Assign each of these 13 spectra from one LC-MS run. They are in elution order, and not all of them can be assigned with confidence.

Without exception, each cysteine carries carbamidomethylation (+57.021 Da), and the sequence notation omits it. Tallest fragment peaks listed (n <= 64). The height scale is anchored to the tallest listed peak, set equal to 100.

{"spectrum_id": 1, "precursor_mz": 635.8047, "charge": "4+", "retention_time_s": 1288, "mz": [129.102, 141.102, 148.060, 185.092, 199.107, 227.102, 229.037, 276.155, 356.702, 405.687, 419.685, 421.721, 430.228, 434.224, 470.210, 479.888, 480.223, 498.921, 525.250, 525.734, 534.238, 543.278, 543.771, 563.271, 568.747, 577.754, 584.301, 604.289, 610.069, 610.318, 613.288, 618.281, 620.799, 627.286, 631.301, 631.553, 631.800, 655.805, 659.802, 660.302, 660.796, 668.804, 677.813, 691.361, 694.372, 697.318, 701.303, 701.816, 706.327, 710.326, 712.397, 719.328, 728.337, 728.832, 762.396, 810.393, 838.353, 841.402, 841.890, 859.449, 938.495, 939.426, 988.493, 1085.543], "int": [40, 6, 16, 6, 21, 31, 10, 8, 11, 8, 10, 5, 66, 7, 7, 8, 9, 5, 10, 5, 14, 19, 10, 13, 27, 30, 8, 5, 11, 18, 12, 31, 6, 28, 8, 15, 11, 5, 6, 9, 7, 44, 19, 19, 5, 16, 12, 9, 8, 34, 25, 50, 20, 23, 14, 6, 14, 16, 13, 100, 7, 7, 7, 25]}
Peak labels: [(148.060, "y1"), (276.155, "y2"), (434.224, "y4"), (563.271, "y5"), (691.361, "y6"), (762.396, "y7"), (859.449, "y8"), (430.228, "y8++"), (988.493, "y9"), (1085.543, "y10"), (543.278, "y10++"), (701.303, "b7"), (838.353, "b8"), (419.685, "b8++"), (470.210, "b9++"), (534.238, "b10++"), (577.754, "b11++"), (627.286, "b12++"), (677.813, "b13++"), (728.337, "b14++"), (421.721, "y8-NH3++"), (568.747, "b11-H2O++"), (618.281, "b12-H2O++"), (668.804, "b13-H2O++"), (719.328, "b14-H2O++"), (631.301, "precursor-H2O++++"), (631.553, "precursor-NH3++++"), (185.092, "internal-PS"), (199.107, "internal-TP"), (227.102, "internal-PE"), (480.223, "internal-PSGHT"), (584.301, "internal-PAKEGT"), (631.800, "precursor-NH3++++ isotope"), (728.832, "b14++ isotope")]
Call: KGCNPSGHTQSVTTPEPAKEGTKE
Conf.: very strong
PTMs: only the fixed ones; Precursor error: -3.0 ppm; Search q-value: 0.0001; Taxon: Homo sapiens; Observed mass: 2539.190 Da

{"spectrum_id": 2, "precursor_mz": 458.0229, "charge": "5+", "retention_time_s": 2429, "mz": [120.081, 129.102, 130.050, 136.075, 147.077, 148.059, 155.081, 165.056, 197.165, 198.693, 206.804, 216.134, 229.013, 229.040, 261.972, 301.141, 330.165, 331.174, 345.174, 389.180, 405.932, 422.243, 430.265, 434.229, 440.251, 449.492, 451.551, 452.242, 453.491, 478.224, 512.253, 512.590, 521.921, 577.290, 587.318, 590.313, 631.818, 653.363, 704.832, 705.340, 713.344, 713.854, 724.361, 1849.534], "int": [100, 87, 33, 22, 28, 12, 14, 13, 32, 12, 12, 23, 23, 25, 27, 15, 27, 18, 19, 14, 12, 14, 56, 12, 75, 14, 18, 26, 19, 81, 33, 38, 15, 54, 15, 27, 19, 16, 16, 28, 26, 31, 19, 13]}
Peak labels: [(148.059, "y1"), (478.224, "y4"), (577.290, "y5"), (724.361, "y6"), (451.551, "y11+++"), (631.818, "b10++"), (713.344, "b11++"), (130.050, "y1-H2O"), (704.832, "b11-NH3++"), (331.174, "internal-SSR"), (120.081, "immonium F"), (136.075, "immonium Y"), (705.340, "b11-NH3++ isotope")]
Call: KREYEIDGRDYHFVSSRE
Conf.: strong
PTMs: none; Precursor error: -1.9 ppm; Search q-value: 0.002; Taxon: Homo sapiens; Observed mass: 2285.078 Da

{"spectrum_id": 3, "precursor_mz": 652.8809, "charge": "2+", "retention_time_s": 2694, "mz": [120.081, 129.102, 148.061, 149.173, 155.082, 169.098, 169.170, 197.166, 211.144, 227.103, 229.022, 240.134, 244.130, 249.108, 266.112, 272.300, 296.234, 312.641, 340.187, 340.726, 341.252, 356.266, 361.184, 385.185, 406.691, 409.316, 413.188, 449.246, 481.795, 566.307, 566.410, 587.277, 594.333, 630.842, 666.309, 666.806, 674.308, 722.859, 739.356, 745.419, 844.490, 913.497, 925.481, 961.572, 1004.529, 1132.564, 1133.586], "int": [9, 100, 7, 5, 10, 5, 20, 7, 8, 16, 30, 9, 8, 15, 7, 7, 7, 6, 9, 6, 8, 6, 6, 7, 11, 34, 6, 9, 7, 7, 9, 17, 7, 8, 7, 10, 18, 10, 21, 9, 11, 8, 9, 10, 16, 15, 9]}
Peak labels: [(739.356, "y8"), (356.266, "b3"), (566.410, "b5"), (961.572, "b10"), (594.333, "b12++")]
Call: KKVPLPGPGSPEV
Conf.: strong
PTMs: none; Precursor error: -2.1 ppm; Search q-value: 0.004; Taxon: Homo sapiens; Observed mass: 1303.747 Da

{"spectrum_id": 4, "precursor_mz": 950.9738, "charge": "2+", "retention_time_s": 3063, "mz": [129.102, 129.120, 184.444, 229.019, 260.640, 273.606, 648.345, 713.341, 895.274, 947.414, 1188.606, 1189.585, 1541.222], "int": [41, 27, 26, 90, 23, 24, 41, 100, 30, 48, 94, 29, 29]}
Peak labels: [(713.341, "y7"), (648.345, "b6"), (1188.606, "b11")]
Call: KIPHGDPQSLDPPEVSNA
Conf.: weak
Observed mass: 1899.933 Da

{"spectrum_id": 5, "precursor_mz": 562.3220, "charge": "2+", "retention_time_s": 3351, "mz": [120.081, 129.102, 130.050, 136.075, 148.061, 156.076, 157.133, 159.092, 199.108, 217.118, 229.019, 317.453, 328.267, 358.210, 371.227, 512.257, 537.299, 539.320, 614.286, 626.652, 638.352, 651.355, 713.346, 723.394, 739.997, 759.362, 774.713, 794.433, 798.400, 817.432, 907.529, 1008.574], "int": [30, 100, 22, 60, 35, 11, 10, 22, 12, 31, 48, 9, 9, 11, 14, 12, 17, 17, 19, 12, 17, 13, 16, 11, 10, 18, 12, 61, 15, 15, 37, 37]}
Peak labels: [(217.118, "y2"), (371.227, "b3"), (539.320, "b5"), (723.394, "b7"), (794.433, "b8"), (907.529, "b9"), (1008.574, "b10"), (199.108, "y2-H2O"), (638.352, "y7-H2O")]
Call: KEIPAPSALTP
Conf.: very strong
PTMs: none; Precursor error: +0.9 ppm; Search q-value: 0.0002; Taxon: Homo sapiens; Observed mass: 1122.629 Da

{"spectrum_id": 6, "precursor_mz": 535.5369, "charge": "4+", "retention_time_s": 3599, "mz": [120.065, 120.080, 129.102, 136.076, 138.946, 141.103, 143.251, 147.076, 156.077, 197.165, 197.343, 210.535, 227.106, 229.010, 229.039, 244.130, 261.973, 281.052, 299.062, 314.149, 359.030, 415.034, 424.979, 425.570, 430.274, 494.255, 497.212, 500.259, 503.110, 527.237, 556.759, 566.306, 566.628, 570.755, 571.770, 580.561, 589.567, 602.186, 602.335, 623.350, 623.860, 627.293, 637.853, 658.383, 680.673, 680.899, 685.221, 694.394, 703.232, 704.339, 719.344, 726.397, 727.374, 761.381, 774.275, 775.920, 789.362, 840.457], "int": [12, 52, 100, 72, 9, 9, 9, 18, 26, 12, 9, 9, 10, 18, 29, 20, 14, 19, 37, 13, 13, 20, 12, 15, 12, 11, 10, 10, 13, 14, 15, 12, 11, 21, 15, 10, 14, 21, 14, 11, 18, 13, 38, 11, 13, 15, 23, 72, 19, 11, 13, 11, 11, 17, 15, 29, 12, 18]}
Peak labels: [(120.065, "y1"), (602.335, "b10++"), (637.853, "b11++"), (425.570, "b11+++"), (694.394, "b12++"), (775.920, "b13++"), (136.076, "immonium Y")]
Call: KRDAYVSRLNAIYQNNLT
Conf.: strong
PTMs: none; Precursor error: -2.2 ppm; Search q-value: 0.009; Taxon: Homo sapiens; Observed mass: 2138.118 Da

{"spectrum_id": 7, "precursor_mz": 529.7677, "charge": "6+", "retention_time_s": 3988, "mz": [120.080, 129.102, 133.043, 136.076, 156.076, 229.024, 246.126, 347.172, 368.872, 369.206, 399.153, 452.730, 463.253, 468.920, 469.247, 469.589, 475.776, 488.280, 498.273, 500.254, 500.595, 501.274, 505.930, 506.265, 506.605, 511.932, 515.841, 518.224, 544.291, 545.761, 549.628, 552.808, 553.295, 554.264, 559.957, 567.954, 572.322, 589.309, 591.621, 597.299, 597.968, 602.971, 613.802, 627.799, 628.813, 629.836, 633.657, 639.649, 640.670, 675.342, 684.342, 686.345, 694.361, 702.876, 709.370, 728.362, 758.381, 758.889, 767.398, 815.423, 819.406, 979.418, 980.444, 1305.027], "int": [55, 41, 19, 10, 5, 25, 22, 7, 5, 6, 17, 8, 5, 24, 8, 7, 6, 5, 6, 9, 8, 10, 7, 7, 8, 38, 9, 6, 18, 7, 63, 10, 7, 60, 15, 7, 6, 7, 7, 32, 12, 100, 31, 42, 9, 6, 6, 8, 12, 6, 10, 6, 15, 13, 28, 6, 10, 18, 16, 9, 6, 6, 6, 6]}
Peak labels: [(552.808, "y8++"), (368.872, "y8+++"), (702.876, "y11++"), (468.920, "y11+++"), (767.398, "y12++"), (511.932, "y12+++"), (549.628, "y13+++"), (602.971, "y14+++"), (640.670, "y15+++"), (572.322, "b5"), (554.264, "b10++"), (627.799, "b11++"), (684.342, "b12++"), (544.291, "y8-NH3++"), (694.361, "y11-NH3++"), (758.889, "y12-NH3++"), (815.423, "y13-NH3++"), (675.342, "b12-H2O++"), (399.153, "internal-PGED"), (120.080, "immonium F"), (133.043, "immonium C(cam)"), (369.206, "y8+++ isotope")]
Call: KCGILHPGEDFLCLEGKDFNRRIRNE
Conf.: strong
PTMs: only the fixed ones; Precursor error: -1.0 ppm; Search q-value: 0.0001; Taxon: Homo sapiens; Observed mass: 3172.563 Da

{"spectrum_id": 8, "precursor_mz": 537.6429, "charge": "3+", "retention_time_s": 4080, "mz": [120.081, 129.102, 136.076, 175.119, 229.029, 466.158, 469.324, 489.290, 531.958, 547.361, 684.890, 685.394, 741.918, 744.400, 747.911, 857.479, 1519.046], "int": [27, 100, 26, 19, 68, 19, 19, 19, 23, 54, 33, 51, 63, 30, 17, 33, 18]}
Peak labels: [(175.119, "y1"), (469.324, "y8++"), (547.361, "y10++"), (684.890, "y12++"), (741.918, "y13++"), (531.958, "precursor-NH3+++"), (685.394, "y12++ isotope")]
Call: KNCDGVPALVRLLR
Conf.: strong
PTMs: only the fixed ones; Precursor error: -1.1 ppm; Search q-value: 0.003; Taxon: Homo sapiens; Observed mass: 1609.907 Da

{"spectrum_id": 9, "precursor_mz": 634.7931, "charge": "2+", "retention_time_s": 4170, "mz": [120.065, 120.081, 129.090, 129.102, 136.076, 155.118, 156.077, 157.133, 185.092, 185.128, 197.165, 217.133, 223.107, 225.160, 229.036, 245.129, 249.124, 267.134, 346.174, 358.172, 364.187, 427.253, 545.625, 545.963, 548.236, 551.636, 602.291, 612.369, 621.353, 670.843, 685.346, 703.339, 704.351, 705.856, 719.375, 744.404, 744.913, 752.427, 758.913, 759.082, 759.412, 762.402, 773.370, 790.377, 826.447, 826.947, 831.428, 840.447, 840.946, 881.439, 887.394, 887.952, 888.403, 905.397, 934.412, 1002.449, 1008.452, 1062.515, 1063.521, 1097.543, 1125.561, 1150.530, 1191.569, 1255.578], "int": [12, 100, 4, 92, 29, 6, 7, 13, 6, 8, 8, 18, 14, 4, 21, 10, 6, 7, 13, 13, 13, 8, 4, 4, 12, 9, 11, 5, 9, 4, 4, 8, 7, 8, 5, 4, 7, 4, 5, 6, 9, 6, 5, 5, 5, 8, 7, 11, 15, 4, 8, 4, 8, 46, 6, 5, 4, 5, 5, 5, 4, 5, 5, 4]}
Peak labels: [(120.065, "y1"), (267.134, "y2"), (364.187, "y3"), (358.172, "b3"), (602.291, "b5"), (703.339, "b6"), (790.377, "b7"), (905.397, "b8"), (1002.449, "b9"), (249.124, "y2-H2O"), (346.174, "y3-H2O"), (548.236, "y5-H2O"), (887.394, "b8-H2O"), (120.081, "immonium F"), (888.403, "b8-H2O isotope")]
Call: KNDPFTSDPFT
Conf.: very strong
PTMs: none; Precursor error: -0.3 ppm; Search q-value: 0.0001; Taxon: Homo sapiens; Observed mass: 1267.572 Da

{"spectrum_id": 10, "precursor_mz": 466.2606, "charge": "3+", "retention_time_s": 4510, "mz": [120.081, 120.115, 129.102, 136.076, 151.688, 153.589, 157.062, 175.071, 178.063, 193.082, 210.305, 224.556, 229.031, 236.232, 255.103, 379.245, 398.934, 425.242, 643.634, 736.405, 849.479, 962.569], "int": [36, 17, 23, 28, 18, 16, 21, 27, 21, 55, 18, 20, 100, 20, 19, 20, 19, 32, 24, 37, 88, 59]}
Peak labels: [(193.082, "y2"), (379.245, "b3"), (736.405, "b6"), (849.479, "b7"), (425.242, "b7++"), (962.569, "b8"), (175.071, "y2-H2O")]
Call: KHLIEDLIIESS
Conf.: strong
PTMs: none; Precursor error: -0.7 ppm; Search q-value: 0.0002; Taxon: Homo sapiens; Observed mass: 1395.760 Da

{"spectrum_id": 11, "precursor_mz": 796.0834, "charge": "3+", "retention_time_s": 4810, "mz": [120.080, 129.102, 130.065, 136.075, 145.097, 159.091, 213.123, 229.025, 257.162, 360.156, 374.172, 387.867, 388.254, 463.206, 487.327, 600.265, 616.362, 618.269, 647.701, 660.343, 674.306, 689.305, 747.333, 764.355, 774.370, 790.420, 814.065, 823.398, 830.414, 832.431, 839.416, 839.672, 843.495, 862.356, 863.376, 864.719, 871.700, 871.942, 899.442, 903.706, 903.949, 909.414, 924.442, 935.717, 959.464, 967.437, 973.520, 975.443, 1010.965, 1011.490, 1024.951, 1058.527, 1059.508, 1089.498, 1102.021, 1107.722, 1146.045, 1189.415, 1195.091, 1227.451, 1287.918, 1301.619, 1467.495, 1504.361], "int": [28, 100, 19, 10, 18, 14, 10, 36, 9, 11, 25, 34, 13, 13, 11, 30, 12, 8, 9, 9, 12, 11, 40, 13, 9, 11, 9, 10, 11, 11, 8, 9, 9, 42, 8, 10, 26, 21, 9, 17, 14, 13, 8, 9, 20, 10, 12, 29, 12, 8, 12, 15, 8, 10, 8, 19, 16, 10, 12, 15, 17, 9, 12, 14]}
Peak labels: [(388.254, "y3"), (487.327, "y4"), (616.362, "y5"), (843.495, "y7"), (830.414, "b8"), (959.464, "b9"), (1058.527, "b10"), (1301.619, "b13"), (129.102, "y1-H2O"), (790.420, "precursor-NH3+++")]
Call: KEAALTSEEVGADLEQVEVLQK
Conf.: strong
PTMs: none; Precursor error: +0.4 ppm; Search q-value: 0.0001; Taxon: Homo sapiens; Observed mass: 2385.228 Da

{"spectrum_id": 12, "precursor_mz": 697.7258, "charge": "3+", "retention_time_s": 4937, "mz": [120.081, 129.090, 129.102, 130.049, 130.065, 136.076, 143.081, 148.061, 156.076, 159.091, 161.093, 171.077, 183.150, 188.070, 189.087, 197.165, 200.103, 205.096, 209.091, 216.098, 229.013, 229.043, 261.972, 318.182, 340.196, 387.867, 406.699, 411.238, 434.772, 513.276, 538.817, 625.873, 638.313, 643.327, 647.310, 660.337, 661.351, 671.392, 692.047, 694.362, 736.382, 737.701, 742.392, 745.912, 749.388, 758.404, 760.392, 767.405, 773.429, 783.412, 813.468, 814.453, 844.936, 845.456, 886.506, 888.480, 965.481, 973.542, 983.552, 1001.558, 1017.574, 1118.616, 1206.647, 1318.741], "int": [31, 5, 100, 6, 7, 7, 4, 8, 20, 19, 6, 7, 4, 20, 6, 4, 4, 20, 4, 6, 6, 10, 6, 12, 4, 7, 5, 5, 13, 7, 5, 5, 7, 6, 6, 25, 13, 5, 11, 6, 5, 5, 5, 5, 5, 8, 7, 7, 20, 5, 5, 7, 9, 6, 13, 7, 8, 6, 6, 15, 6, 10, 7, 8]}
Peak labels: [(205.096, "y1"), (318.182, "y2"), (1017.574, "y8"), (1118.616, "y9"), (1318.741, "y11"), (513.276, "b5"), (660.337, "b6"), (773.429, "b7"), (886.506, "b8"), (973.542, "b9"), (845.456, "y14-NH3++"), (643.327, "b6-NH3"), (758.404, "b14-NH3++"), (814.453, "b15-H2O++"), (692.047, "precursor-NH3+++"), (120.081, "immonium F"), (159.091, "immonium W")]
Call: KNAAQFLLSTNDKTIKLW
Conf.: strong
PTMs: none; Precursor error: +1.5 ppm; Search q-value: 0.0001; Taxon: Homo sapiens; Observed mass: 2090.156 Da

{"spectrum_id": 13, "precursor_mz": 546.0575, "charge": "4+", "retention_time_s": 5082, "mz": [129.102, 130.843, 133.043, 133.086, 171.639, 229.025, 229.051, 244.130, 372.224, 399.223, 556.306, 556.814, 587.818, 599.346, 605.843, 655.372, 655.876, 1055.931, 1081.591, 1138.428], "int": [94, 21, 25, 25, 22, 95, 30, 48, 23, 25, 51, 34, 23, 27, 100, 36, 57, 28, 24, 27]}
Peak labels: [(244.130, "y2"), (372.224, "y3"), (599.346, "y5"), (556.306, "b9++"), (605.843, "b10++"), (655.372, "b11++"), (133.043, "immonium C(cam)"), (655.876, "b11++ isotope")]
Call: KEELQDRLVVVLCNLKPQ
Conf.: strong
PTMs: only the fixed ones; Precursor error: +1.0 ppm; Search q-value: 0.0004; Taxon: Homo sapiens; Observed mass: 2180.201 Da

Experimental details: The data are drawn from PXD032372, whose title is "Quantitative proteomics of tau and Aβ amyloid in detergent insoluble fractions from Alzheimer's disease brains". Sample species: Homo sapiens. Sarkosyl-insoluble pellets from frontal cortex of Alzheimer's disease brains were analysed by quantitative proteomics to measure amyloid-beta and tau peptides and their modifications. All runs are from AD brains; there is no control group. 1% sarkosyl extraction of frontal cortex, 100,000g pellet, trypsin or Lys-N digestion, stable isotope labelled standards, label-free LC-MS/MS on Orbitrap. The peptides result from digestion with Lys-N. MS instrument: Orbitrap Eclipse | fragmentation: HCD.